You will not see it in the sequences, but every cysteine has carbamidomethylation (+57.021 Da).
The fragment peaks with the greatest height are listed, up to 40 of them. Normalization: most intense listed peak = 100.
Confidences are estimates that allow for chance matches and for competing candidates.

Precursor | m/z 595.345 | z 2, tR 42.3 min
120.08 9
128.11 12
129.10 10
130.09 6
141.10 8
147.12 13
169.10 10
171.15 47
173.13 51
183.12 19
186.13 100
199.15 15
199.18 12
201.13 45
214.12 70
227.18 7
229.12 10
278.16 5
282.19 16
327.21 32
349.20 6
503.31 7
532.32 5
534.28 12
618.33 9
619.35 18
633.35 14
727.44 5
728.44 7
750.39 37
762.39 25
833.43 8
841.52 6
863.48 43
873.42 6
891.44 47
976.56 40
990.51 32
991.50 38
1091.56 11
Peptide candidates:
- NVIIMSSQVAK	99%
Modifications: none | Chemical formula: C51H92N14O16S | Calculated mass: 1188.6536 Da | Share of listed intensity explained: 50% | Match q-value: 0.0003 | Organism: Brochothrix thermosphacta | Neutral mass: 1188.675 Da | Order taken from the database: N1-V2, S7-A10
Labelled peaks: 129.10 = y1-H2O, 130.09 = y1-NH3, 147.12 = y1, 186.13 = a2, 199.18 = int(II-CO), 201.13 = y2-NH3, 214.12 = b2, 227.18 = int(II), 327.21 = b3, 532.32 = y5, 619.35 = y6, 750.39 = y7, 863.48 = y8, 976.56 = y9
Likely co-fragmented peptide: VTVEEVNAAMK [z=2] - 278.16 = y2, 349.20 = y3, 534.28 = y5, 633.35 = y6, 762.39 = y7, 891.44 = y8, 990.51 = y9, 1091.56 = y10

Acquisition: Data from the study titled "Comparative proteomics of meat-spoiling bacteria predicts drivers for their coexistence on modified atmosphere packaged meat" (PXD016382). Experimental condition: material: bacterial cells; medium: meat simulation medium; time: exponential growth phase. The enzyme used for digestion was trypsin. Mass spectrometer Q Exactive HF-X, fragmentation HCD.